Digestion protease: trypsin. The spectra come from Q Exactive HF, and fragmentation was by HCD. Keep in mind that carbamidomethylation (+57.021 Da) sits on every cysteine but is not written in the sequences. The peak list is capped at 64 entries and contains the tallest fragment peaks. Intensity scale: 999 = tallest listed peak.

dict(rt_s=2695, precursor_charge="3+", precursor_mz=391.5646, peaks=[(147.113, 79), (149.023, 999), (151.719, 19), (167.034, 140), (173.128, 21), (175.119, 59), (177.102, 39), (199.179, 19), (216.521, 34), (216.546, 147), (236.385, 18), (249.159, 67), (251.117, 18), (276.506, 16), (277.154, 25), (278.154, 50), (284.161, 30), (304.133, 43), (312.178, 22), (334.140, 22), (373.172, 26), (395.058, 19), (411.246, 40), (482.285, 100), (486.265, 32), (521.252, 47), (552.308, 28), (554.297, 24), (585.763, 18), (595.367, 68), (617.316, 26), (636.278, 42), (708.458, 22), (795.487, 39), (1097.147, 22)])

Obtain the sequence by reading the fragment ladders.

The neutral mass is 1171.672 Da for the 3+ precursor at m/z 391.5646.

The y series goes from the C-terminus, and its starting value is water plus a proton (19.018):
y1 175.119: +156.101 = R
y2 312.178: +137.059 = H
y3 411.246: +99.068 = V
y4 482.285: +71.039 = A
y5 595.367: +113.082 = L/I
y6 708.458: +113.091 = L/I
y7 795.487: +87.029 = S
Step from the final y ion to the whole peptide (MH+): 377.19 = a gap (residues unknown)

These singly charged ions give only part of the sequence: [377.19]SLLAVHR. L = Leu or Ile.

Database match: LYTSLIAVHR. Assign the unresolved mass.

- LYT: calculated 377.195, observed 377.19
Peptide mass: 1171.671 Da (calculated).

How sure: 0.99
Ions assigned: 175.119 = y(1); 312.178 = y(2); 411.246 = y(3); 482.285 = y(4); 595.367 = y(5); 708.458 = y(6); 795.487 = y(7); 277.154 = b(2); 249.159 = a(2)